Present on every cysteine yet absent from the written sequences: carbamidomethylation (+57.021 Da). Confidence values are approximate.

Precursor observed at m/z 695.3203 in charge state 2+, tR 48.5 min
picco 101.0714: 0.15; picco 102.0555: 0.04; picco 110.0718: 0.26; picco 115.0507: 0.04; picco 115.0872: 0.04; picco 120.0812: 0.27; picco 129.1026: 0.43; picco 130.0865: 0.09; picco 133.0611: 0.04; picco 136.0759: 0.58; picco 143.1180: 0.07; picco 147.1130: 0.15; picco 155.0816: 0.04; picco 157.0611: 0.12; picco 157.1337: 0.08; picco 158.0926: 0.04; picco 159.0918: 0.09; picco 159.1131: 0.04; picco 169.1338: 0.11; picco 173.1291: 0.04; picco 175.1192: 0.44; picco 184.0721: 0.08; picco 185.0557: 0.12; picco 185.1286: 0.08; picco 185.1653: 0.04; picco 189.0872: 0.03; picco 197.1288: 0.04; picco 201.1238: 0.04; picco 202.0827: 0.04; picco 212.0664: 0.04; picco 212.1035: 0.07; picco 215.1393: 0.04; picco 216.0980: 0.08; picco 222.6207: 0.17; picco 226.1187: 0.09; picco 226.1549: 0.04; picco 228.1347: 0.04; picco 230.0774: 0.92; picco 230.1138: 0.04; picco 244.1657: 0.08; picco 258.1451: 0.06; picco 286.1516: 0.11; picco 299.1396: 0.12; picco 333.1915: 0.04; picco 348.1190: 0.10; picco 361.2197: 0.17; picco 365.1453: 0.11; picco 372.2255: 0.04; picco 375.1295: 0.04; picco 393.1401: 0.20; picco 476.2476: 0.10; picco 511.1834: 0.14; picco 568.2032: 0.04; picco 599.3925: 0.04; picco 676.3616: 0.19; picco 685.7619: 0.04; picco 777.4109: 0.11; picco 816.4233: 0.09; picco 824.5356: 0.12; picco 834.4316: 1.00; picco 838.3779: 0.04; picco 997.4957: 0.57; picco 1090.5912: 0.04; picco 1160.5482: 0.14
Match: NN(deam)YYGTSIDSVR
Reliability: 75%
Close rivals: N(deam)NYYGTSIDSVR - 25%
Peak annotations for the first candidate:
y1	175.1192
y3	361.2197
y4	476.2476
y6	676.3616
y7	777.4109
y8	834.4316
y9	997.4957
b2	230.0774
b3	393.1401
y1-NH3	158.0926
y8-H2O	816.4233
b2-H2O	212.0664
b3-H2O	375.1295
a2	202.0827
a3	365.1453
int(SI-CO)	173.1291
int(TS)	189.0872
int(SI)	201.1238
immonium Y	136.0759

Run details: The material is from Homo sapiens. Sample details: material: bladder tissue; method: LC-MS/MS, Q Exactive HF. Proteolysis was carried out with trypsin. Frag. method: HCD.